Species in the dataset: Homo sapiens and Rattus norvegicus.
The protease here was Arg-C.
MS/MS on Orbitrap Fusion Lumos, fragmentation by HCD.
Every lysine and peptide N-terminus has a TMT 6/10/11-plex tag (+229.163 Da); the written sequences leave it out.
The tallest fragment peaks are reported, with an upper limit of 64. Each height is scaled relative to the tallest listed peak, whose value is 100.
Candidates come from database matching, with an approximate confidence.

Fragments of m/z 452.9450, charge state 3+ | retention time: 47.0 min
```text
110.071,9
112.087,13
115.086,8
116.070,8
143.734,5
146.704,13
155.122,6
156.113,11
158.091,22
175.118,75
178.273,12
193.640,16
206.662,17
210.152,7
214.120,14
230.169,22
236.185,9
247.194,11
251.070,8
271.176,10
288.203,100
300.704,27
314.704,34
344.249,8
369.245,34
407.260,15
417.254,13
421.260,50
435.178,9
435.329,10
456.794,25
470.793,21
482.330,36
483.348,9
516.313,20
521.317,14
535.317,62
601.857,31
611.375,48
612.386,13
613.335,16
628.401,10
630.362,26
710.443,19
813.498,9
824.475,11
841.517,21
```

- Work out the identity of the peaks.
  Imm-R-NH3 at 112.09 | y1-NH3+ at 158.09 | y1+ at 175.12 | b1++ at 193.64 | VN internal at 214.12 | cleaved tag at 230.17 | y2-NH3+ at 271.18 | y2+ at 288.20 | b3++ at 314.70 | b5++ at 421.26 | b6++ at 470.79 | b2-NH3+ at 482.33 | y4+ at 516.31 | b7++ at 535.32 | b3-NH3+ at 611.38 | y5-NH3+ at 613.34 | b3+ at 628.40 | y5+ at 630.36 | b4-NH3+ at 710.44 | b5-NH3+ at 824.48 | b5+ at 841.52

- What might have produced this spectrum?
  RIEVNVELR
Assignment confidence: almost certain
Next best: none found

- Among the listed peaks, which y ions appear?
  y1, y2, y4 and y5.

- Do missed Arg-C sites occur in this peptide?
  Number missed: 1, directly after R1.

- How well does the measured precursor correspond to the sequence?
  The calculated m/z comes out at 452.9435, for an error of +3.2 ppm.

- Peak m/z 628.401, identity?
  m/z: 628.401 | Ion: b3+ | Description: the first 3 residues (RIE), charge 1+